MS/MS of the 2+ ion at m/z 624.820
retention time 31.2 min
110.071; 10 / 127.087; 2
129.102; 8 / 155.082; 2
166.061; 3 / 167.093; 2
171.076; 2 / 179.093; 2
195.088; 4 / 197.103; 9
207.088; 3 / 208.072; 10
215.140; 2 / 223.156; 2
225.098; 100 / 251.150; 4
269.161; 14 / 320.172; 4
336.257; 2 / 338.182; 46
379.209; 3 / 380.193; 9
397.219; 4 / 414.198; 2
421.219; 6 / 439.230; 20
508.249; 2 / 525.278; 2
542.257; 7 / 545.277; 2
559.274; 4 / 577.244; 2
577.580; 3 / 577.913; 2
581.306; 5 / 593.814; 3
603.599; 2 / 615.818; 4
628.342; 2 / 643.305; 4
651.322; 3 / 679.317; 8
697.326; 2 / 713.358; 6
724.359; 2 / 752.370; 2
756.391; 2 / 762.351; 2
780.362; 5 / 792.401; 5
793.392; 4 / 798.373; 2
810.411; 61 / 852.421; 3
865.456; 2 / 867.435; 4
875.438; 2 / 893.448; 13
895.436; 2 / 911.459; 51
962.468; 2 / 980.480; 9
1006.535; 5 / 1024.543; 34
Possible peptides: {"SHITPSTQQHL": "99%"}
Elemental formula: C53H85N17O18 | Calculated mass: 1247.6258 Da | Intensity explained: 84% | Backbone bonds with an ion: 9 of 10 | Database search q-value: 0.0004 | Protein: Bax inhibitor 1 (TMBIM6, P55061) | Position in protein: 17-27 | Species: Homo sapiens
Annotated peaks: 269.161 y2; 397.219 y3; 525.278 y4; 713.358 y6; 810.411 y7; 911.459 y8; 1024.543 y9; 581.306 y10^2; 225.098 b2; 338.182 b3; 439.230 b4; 724.359 b7; 852.421 b8; 980.480 b9; 559.274 b10^2; 251.150 y2-18; 379.209 y3-18; 380.193 y3-17; 508.249 y4-17; 792.401 y7-18; 793.392 y7-17; 893.448 y8-18; 1006.535 y9-18; 207.088 b2-18; 320.172 b3-18; 421.219 b4-18; 962.468 b9-18; 197.103 a2; 615.818 parent-18^2; 215.140 int IT; 414.198 int PSTQ; 542.257 int PSTQQ; 679.317 int PSTQQH; 110.071 imm H

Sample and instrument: Sample source (organism): Homo sapiens. The sample: extract: HLA-I bound peptides (immunoprecipitation). The samples were not digested with a protease. These are HCD spectra acquired on Orbitrap Fusion Lumos.